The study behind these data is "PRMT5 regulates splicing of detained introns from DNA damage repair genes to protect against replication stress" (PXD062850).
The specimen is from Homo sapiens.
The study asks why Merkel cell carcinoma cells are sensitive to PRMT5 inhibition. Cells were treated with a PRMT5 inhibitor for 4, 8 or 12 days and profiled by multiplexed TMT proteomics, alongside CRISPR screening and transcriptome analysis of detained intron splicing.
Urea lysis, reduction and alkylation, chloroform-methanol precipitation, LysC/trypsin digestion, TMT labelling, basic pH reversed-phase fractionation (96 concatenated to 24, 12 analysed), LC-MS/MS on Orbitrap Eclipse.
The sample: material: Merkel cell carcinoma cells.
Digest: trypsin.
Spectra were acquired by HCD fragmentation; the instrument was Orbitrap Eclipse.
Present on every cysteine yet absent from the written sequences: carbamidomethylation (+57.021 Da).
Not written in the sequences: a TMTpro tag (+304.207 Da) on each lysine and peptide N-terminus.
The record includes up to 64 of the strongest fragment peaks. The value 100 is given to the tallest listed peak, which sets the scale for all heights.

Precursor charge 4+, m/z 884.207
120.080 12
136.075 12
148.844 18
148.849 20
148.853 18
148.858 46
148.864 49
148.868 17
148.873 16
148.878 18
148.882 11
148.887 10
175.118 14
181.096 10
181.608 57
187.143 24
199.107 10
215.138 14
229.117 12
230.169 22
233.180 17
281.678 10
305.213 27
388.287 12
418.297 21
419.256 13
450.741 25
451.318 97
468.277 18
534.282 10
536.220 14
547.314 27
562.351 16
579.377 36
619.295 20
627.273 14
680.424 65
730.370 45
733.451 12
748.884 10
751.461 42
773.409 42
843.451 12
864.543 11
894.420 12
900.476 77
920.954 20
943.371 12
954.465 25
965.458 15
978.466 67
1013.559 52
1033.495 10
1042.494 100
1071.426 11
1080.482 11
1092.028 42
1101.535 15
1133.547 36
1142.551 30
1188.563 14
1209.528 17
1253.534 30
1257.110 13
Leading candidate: YFDLGLPN[+0.9840]RDQTDDQVTIDSALATQK (confidence 0.95)
Molecular formula: C142[13C]14H247N35[15N]4O53; Share of listed intensity explained: 56%; Cleavages seen: 16 of 25; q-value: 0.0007; Source protein: Isocitrate dehydrogenase [NADP], mitochondrial (IDH2, P48735); Residues: 81-106; Taxon: Homo sapiens; Precursor neutral mass: 3532.799 Da
Ions assigned:
120.080 12 imm F
136.075 12 imm Y
148.844 18 n/a
148.849 20 n/a
148.853 18 n/a
148.858 46 n/a
148.864 49 n/a
148.868 17 n/a
148.873 16 n/a
148.878 18 n/a
148.882 11 n/a
148.887 10 n/a
175.118 14 n/a
181.096 10 n/a
181.608 57 n/a
187.143 24 int. TI-28
199.107 10 n/a
215.138 14 int. TI
229.117 12 int. DL
230.169 22 n/a
233.180 17 n/a
281.678 10 y(2)-17(2+)
305.213 27 tag ion
388.287 12 n/a
418.297 21 n/a
419.256 13 n/a
450.741 25 n/a
451.318 97 y(1)
468.277 18 b(1)
534.282 10 n/a
536.220 14 n/a
547.314 27 n/a
562.351 16 y(2)-17
579.377 36 y(2)
619.295 20 n/a
627.273 14 n/a
680.424 65 y(3)
730.370 45 b(3)
733.451 12 y(4)-18
748.884 10 b(10)(2+)
751.461 42 y(4)
773.409 42 n/a
843.451 12 b(4)
864.543 11 y(5)
894.420 12 n/a
900.476 77 b(5)
920.954 20 b(13)(2+)
943.371 12 n/a
954.465 25 n/a
965.458 15 n/a
978.466 67 b(14)(2+)
1013.559 52 b(6)
1033.495 10 b(15)-18(2+)
1042.494 100 b(15)(2+)
1071.426 11 n/a
1080.482 11 n/a
1092.028 42 b(16)(2+)
1101.535 15 n/a
1133.547 36 b(17)-18(2+)
1142.551 30 b(17)(2+)
1188.563 14 n/a
1209.528 17 n/a
1253.534 30 n/a
1257.110 13 n/a